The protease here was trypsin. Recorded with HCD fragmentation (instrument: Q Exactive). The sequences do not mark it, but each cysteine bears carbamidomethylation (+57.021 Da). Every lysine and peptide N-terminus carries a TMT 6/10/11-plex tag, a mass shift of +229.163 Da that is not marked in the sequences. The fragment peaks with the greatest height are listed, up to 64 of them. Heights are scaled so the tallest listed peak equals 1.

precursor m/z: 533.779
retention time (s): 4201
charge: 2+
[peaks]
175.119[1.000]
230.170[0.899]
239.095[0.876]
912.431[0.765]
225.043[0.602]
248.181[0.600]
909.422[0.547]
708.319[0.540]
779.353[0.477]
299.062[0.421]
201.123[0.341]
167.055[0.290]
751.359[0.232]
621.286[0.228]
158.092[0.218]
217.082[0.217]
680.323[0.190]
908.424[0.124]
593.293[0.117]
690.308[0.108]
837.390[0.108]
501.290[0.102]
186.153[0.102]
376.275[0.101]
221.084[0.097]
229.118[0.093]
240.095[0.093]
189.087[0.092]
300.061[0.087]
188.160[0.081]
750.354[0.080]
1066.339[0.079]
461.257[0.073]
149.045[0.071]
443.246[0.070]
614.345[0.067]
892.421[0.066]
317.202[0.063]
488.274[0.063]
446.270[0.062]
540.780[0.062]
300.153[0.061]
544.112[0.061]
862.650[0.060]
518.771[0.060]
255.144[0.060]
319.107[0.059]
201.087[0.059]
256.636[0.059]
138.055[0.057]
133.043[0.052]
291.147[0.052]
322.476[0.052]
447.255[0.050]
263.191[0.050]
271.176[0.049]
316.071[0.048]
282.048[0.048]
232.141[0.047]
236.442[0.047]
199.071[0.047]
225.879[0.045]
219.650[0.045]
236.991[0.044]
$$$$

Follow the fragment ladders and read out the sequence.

From precursor m/z 533.779 and charge 2+, the neutral mass comes to 1065.543 Da.

The y ladder begins at 19.018 (water plus a proton) and is read from the C-terminus:
y1 175.119: +156.101 = R
y 446.270: +271.151 = a gap (residues unknown)
y 750.354: +304.084 = a gap (residues unknown)
Last y ion to whole peptide (MH+): 316.20 = S with the terminal +229.16

The b ions, taken from the N-terminus, build up from a proton (1.007):
b1 317.202: +316.195 = S with the terminal +229.16
b3 461.257: +144.055 = possibly G + S
b4 621.286: +160.029 = C(+57.02)
b5 708.319: +87.033 = S
b6 779.353: +71.034 = A
MH+ - H2O - last b ion: 269.19 = possibly L/I + R

Across the two ladders, b 779.353 to the complement of y 175.119: 113.09 = L/I

That gives S<144.055>CSALR; these steps do not settle the rest. L = Leu or Ile.

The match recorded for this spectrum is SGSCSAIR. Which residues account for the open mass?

The gap of 144.055 is GS, calculated 144.053.
Its calculated mass is 1065.544 Da, and the precursor gives 1065.543.

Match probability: 95%
Interpreted peaks: 175.119 = y1, 230.170 = cleaved tag, 708.319 = b5, 779.353 = b6, 751.359 = a6, 621.286 = b4, 158.092 = y1-NH3, 680.323 = a5, 593.293 = a4, 690.308 = b5-H2O, 750.354 = y7, 461.257 = b3, 443.246 = b3-H2O, 317.202 = b1, 446.270 = y4, 319.107 = int. CSA, 133.043 = immonium C(cam), 271.176 = y2-NH3